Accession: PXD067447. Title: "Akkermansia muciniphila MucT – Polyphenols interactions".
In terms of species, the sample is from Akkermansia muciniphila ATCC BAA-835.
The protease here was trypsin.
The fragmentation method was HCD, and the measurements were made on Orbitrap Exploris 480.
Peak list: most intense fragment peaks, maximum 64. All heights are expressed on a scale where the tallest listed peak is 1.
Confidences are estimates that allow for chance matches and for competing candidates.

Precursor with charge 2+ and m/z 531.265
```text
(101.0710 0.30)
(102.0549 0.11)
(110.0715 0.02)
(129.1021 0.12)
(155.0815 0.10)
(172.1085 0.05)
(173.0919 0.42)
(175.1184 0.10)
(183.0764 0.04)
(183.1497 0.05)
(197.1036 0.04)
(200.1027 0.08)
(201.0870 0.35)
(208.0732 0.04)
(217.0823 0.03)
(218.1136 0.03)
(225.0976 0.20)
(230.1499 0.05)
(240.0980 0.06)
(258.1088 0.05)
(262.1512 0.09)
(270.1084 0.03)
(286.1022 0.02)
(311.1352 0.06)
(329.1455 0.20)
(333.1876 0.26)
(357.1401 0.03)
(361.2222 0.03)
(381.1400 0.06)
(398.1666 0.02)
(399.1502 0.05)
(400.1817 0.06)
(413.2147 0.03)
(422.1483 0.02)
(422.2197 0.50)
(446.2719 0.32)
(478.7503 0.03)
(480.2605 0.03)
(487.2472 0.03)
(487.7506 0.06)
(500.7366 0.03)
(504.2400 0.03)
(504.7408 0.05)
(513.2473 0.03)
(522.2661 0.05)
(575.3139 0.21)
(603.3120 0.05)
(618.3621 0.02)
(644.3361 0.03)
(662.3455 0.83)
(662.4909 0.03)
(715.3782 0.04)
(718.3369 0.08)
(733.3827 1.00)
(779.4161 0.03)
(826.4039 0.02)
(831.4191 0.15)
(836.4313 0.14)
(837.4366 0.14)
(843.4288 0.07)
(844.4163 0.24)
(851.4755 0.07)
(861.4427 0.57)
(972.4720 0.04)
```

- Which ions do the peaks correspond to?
  - y1 +R, 175.12
- y2 +S, 262.15
- y3 +A, 333.19
- y4 +L, 446.27
- y5 +E, 575.31
- y6 +S, 662.35
- y7 +A, 733.38
- y8 +Q, 861.44
- b2 +AE, 201.09
- b3 +Q, 329.15
- b4 +A, 400.18
- y6-H2O, 644.34
- y7-H2O, 715.38
- y8-H2O, 843.43
- y8-NH3, 844.42
- y8-H2O²⁺, 422.22
- y9-H2O, 972.47
- b2-H2O, 183.08
- b3-H2O, 311.14
- a2, 173.09
- int. QA-CO, 172.11
- int. QA, 200.10
- int. SE, 217.08
- int. EQ-H2O, 240.10
- int. EQ, 258.11
- imm Q, 101.07
- imm E, 102.05

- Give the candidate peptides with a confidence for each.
  1. AEQASELASR (99%)

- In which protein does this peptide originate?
  Uncharacterized protein (Amuc_1230, B2URH0), residues 163 to 172.